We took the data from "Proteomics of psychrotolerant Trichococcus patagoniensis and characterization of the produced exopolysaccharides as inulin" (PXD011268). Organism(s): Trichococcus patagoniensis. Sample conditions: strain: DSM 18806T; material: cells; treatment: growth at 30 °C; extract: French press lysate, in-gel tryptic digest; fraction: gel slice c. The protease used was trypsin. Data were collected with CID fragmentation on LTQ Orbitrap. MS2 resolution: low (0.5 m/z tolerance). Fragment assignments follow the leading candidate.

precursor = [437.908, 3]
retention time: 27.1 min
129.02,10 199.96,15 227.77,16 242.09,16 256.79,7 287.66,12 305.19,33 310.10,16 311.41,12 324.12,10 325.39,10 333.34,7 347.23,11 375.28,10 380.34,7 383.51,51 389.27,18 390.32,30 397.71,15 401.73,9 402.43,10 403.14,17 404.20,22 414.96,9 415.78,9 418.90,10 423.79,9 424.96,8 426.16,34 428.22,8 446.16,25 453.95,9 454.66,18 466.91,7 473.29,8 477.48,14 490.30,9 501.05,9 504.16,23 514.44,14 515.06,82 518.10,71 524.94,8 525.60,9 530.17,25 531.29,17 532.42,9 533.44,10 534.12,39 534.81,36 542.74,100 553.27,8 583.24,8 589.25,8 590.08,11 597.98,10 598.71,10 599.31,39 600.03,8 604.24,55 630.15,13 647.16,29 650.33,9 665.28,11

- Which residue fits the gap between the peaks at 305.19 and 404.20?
  Delta = 99.01; match: valine (V) (residue mass 99.07).

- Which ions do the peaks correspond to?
  305.19 -> y3+; 404.20 -> y4+; 518.10 -> y5+; 665.28 -> y6+; 333.34 -> y6++; 542.74 -> y9++; 599.31 -> y10++; 647.16 -> b5+; 397.71 -> b6++; 454.66 -> b7++; 504.16 -> b8++; 583.24 -> b10++; 199.96 -> a2+; 324.12 -> b5++ or y6-H2O++

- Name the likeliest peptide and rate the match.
  NLKQYFNVGTK
How sure: almost certain, 99%
Other possibilities: n/a

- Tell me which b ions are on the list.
  b5, b6, b7, b8 and b10.